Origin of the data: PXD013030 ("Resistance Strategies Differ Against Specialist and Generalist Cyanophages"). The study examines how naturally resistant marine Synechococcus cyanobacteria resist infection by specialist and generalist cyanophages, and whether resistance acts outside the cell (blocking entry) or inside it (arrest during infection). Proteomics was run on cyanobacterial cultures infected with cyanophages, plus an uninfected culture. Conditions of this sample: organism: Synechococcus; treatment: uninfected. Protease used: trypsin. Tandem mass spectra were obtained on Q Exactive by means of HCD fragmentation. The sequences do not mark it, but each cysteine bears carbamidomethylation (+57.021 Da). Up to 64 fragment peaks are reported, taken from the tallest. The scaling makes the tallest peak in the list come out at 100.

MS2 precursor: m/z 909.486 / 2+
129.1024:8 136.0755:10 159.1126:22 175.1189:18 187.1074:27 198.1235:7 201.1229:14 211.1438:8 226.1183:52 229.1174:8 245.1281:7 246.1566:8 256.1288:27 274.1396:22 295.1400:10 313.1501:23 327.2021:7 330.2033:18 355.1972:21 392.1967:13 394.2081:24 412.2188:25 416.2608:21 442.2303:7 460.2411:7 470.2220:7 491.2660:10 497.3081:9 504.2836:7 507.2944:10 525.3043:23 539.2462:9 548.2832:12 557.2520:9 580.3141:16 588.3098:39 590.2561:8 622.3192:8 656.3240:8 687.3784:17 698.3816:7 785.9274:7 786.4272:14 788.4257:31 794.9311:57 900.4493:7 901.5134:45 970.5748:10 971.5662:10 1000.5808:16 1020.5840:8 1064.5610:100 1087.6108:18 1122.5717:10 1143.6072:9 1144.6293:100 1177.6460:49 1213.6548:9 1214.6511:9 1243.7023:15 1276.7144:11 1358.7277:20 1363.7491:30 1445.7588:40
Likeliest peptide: SVSVSN(deam)VGSVLTVGDGIAR
P(correct): 0.99
Calculated monoisotopic mass: 1816.9531 Da
Explained intensity: 45%
Bond coverage: 15 of 18
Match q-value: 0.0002
Neutral mass: 1816.957 Da
Ion assignments:
129.1024 8 ?
136.0755 10 ?
159.1126 22 a2
175.1189 18 y1
187.1074 27 b2
198.1235 7 ?
201.1229 14 TV internal
211.1438 8 ?
226.1183 52 ?
229.1174 8 ?
245.1281 7 ?
246.1566 8 y2
256.1288 27 b3-H2O
274.1396 22 b3
295.1400 10 ?
313.1501 23 ?
327.2021 7 ?
330.2033 18 ?
355.1972 21 b4-H2O
392.1967 13 ?
394.2081 24 ?
412.2188 25 ?
416.2608 21 y4
442.2303 7 b5-H2O
460.2411 7 b5
470.2220 7 ?
491.2660 10 ?
497.3081 9 ?
504.2836 7 ?
507.2944 10 ?
525.3043 23 ?
539.2462 9 ?
548.2832 12 ?
557.2520 9 b6-H2O
580.3141 16 ?
588.3098 39 y6
590.2561 8 ?
622.3192 8 ?
656.3240 8 b7-H2O
687.3784 17 y7
698.3816 7 ?
785.9274 7 ?
786.4272 14 ?
788.4257 31 y8
794.9311 57 ?
900.4493 7 ?
901.5134 45 y9
970.5748 10 ?
971.5662 10 ?
1000.5808 16 y10
1020.5840 8 ?
1064.5610 100 ?
1087.6108 18 y11
1122.5717 10 ?
1143.6072 9 ?
1144.6293 100 y12
1177.6460 49 ?
1213.6548 9 ?
1214.6511 9 ?
1243.7023 15 y13
1276.7144 11 ?
1358.7277 20 y14
1363.7491 30 ?
1445.7588 40 y15